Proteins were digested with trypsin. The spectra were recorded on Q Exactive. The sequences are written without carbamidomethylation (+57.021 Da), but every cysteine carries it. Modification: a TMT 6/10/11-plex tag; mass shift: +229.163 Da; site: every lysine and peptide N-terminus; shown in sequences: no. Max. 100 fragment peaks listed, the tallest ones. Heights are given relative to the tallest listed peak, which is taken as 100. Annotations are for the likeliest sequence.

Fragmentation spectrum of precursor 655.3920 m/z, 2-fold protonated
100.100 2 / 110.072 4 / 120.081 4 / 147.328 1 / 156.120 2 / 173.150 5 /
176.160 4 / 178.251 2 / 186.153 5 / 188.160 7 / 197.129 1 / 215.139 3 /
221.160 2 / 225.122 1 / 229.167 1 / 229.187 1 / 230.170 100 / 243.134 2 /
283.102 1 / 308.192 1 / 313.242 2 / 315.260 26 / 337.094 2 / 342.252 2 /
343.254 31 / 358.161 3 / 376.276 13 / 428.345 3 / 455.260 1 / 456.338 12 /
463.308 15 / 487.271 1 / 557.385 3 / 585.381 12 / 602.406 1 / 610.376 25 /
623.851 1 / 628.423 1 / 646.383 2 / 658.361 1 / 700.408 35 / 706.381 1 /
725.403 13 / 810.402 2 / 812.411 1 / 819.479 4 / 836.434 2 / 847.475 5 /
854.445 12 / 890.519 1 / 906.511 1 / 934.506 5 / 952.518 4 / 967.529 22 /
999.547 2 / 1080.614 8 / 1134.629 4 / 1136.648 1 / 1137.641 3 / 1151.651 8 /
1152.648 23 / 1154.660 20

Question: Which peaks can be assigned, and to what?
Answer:
230.170 → whole tag
700.408 → b4
343.254 → b1
315.260 → a1
610.376 → y3
967.529 → y6
463.308 → y2
376.276 → y1
725.403 → y4
456.338 → b2
585.381 → b3
854.445 → y5
847.475 → b5
934.506 → b6
120.081 → imm F
819.479 → a5
358.161 → internal LED
557.385 → a3
428.345 → a2
215.139 → internal LE-28
836.434 → y5-18
243.134 → internal LE
646.383 → p-18^2
906.511 → a6
225.122 → internal LE-18

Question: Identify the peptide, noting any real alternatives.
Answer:
#1 ILEDFSK: 0.99